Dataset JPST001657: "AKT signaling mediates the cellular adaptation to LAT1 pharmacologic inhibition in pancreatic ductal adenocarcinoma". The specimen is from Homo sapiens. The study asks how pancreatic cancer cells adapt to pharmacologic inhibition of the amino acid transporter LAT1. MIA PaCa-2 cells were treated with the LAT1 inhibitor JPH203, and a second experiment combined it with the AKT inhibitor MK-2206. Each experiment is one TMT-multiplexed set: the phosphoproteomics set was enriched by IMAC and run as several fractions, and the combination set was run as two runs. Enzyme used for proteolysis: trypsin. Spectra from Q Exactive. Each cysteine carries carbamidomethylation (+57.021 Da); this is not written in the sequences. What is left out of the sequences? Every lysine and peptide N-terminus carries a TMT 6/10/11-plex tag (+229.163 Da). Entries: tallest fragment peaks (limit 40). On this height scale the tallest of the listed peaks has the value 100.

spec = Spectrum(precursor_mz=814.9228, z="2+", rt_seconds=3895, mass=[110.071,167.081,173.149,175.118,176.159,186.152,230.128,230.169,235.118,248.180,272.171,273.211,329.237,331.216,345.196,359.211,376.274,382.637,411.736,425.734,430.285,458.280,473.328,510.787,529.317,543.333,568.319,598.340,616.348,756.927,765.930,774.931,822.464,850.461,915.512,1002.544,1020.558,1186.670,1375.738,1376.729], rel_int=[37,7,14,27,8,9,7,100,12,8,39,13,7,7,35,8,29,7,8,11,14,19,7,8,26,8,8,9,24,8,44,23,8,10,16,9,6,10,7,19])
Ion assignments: y1 at 175.118; y2 at 272.171; b1 at 345.196; b2 at 458.280; b3 at 529.317; b4 at 616.348; b6 at 850.461; b6^2 at 425.734; b8 at 1020.558; b8^2 at 510.787; y6-H3PO4 at 568.319; y9-H3PO4 at 915.512; y12-H3PO4 at 1186.670; b4-H2O at 598.340; a2 at 430.285; a6 at 822.464; prec-H3PO4^2 at 765.930; int(PH) at 235.118; H immonium at 110.071; whole tag at 230.169
Matches:
1. DLASPHLGLGS(+79.97)PR (0.99)
Modifications: phosphorylation on S11; Elemental formula: C65[13C]4H115N19[15N]O23P; Intensity explained: 68%; Cleavages seen: 8 of 12; From protein: Pleckstrin homology domain-containing family A member 4 (PLEKHA4, Q9H4M7); Protein's organism: Homo sapiens